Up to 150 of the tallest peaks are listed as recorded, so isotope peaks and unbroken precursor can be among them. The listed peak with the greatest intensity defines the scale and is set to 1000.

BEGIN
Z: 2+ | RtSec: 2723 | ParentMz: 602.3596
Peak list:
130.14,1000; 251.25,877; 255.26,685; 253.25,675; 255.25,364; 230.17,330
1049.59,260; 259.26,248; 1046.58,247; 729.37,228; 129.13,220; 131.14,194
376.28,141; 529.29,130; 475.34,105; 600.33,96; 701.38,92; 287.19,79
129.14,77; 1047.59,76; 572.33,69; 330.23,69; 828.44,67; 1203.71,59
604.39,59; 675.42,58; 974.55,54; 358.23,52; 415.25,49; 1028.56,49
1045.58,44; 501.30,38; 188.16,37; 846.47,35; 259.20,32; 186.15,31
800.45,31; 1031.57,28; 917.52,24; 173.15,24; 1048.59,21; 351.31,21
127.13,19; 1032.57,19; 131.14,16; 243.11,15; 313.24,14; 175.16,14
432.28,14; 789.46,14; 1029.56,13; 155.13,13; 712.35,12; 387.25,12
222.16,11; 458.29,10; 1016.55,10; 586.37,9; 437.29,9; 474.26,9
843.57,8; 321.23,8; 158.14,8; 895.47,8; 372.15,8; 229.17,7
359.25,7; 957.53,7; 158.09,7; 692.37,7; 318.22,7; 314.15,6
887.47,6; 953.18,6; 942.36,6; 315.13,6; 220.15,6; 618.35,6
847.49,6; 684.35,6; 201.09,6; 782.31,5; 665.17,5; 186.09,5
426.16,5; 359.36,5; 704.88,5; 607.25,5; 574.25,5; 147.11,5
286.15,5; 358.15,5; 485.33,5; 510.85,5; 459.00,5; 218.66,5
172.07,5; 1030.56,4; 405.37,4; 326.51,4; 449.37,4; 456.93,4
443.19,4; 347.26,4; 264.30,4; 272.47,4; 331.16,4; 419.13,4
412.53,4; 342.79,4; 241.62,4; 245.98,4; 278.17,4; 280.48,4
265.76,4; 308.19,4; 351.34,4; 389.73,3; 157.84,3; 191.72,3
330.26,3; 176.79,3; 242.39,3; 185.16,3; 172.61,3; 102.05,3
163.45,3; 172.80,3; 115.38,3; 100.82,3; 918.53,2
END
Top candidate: [TMT6plex]-GAGNAEVK[TMT6plex]
Certainty: confident, 99%
PTMs: a TMT 6/10/11-plex tag on the N-terminus and a TMT 6/10/11-plex tag on K8 | Monoisotopic mass: 1202.7025 Da | Explained intensity: 45% | Protein's organism: Mytilus galloprovincialis | Observed mass: 1202.705 Da | Residues whose order the peaks leave open: none
Fragment annotation:
| m/z | ion |
|---|---|
| 130.14 | tag reporter |
| 230.17 | tag ion |
| 729.37 | b6 |
| 129.13 | tag reporter |
| 131.14 | tag reporter |
| 376.28 | y1 |
| 529.29 | b4 |
| 475.34 | y2 |
| 600.33 | b5 |
| 701.38 | a6 |
| 287.19 | b1 |
| 129.14 | tag reporter |
| 572.33 | a5 |
| 330.23 | a2 |
| 828.44 | b7 |
| 1203.71 | precursor |
| 604.39 | y3 |
| 675.42 | y4 |
| 358.23 | b2 |
| 415.25 | b3 |
| 501.30 | a4 |
| 259.20 | a1 |
| 800.45 | a7 |
| 917.52 | y7 |
| 127.13 | tag reporter |
| 131.14 | tag reporter |
| 243.11 | internal AGN |
| 789.46 | y5 |
| 712.35 | b6-NH3 |
| 387.25 | a3 |
| 586.37 | y3-H2O |
| 372.15 | internal GNAE |
| 359.25 | y1-NH3 |
| 314.15 | internal AGNA |
| 315.13 | internal NAE |
| 102.05 | imm. E |
| 918.53 | y7 isotope |

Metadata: Source organism: Mytilus galloprovincialis. Conditions of this sample: run type: fraction series; material: hemocytes; tmt mix: 5 control and 5 Vibrio splendidus infected pools; fraction: high pH fraction 4. enzyme=trypsin. The data come from LTQ Orbitrap Elite.